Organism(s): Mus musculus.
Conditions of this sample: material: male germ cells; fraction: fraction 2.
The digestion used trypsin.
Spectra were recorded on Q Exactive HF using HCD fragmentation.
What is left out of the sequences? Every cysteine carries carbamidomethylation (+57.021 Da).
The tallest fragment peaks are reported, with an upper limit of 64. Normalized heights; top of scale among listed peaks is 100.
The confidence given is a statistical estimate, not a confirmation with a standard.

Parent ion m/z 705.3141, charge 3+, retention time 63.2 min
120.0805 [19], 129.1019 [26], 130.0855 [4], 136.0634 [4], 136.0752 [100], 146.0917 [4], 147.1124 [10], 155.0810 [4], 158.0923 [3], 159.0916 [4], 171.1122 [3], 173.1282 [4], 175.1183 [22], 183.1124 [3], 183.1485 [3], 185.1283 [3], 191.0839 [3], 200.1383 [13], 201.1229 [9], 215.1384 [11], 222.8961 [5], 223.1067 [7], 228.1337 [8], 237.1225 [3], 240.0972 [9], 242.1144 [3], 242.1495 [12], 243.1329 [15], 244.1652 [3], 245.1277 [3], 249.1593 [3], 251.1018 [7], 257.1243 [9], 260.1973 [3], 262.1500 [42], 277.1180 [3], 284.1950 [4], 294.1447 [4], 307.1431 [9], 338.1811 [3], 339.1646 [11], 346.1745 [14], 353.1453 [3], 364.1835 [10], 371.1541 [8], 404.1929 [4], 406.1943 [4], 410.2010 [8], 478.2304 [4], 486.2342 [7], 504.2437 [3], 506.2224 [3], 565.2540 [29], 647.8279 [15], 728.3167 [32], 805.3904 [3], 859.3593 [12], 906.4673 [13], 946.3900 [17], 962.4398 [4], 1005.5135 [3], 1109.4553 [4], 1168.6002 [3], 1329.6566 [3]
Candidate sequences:
1) LSYLSAPGSEYSMYSTDSR, confident, 99%
Error: -5.0 ppm | Explained intensity: 53% | Bonds covered: 9 of 18 | Protein match: Tight junction protein 1 (Tjp1, P39447) | Organism: Mus musculus | Neutral mass: 2112.920 Da | Residues whose order the peaks leave open: L1-S2, L4-E10, S15-D17
Assignments: 136.08: immonium Y, 155.08: int PG, 158.09: y1-NH3, 173.13: a2, 175.12: y1, 183.11: b2-H2O, 201.12: b2, 223.11: int SY-CO, 242.11: int PGS, 251.10: int SY, 262.15: y2, 346.17: b3-H2O, 364.18: b3, 371.15: int PGSE, 565.25: y5, 728.32: y6, 859.36: y7, 946.39: y8, 1109.46: y9